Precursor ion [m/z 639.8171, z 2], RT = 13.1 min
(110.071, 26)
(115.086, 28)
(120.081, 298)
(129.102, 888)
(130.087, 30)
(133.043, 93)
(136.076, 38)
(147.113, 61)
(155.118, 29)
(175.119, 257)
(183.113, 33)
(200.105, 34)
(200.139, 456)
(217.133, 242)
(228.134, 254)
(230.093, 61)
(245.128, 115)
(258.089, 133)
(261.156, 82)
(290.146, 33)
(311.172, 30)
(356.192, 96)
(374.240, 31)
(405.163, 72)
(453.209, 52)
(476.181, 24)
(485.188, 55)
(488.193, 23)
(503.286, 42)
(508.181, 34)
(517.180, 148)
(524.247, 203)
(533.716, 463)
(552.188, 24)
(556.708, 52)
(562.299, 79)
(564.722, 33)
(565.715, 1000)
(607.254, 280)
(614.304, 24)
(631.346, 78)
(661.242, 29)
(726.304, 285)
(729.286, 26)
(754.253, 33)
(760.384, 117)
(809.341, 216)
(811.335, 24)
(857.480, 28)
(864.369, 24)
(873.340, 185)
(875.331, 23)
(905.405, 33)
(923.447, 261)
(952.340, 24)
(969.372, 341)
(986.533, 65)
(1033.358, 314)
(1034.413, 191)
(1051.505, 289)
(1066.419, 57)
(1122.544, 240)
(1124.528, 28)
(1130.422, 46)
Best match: (+57.02)-VAQYEQELNK (fairly high, 85%) or none of these (very low, 15%)
Modified residues: carbamidomethylation on the N-terminus
Monoisotopic mass: 1277.6252 Da
Precursor error: -4.3 ppm
Explained intensity: 34%
Cleavages seen: 9 of 9
Observed mass: 1277.620 Da
Order taken from the database: none
Marked peaks:
  147.113 y1+
  261.156 y2+
  374.240 y3+
  503.286 y4+
  631.346 y5+
  760.384 y6+
  923.447 y7+
  1051.505 y8+
  1122.544 y9+
  228.134 b2+
  356.192 b3+
  905.405 b7+
  130.087 y1-NH3+
  129.102 a1+
  200.139 a2+
  136.076 Imm-Y

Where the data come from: This sample is of Scophthalmus maximus origin. Digestion protease: trypsin. The spectra come from Q Exactive HF, and fragmentation was by HCD.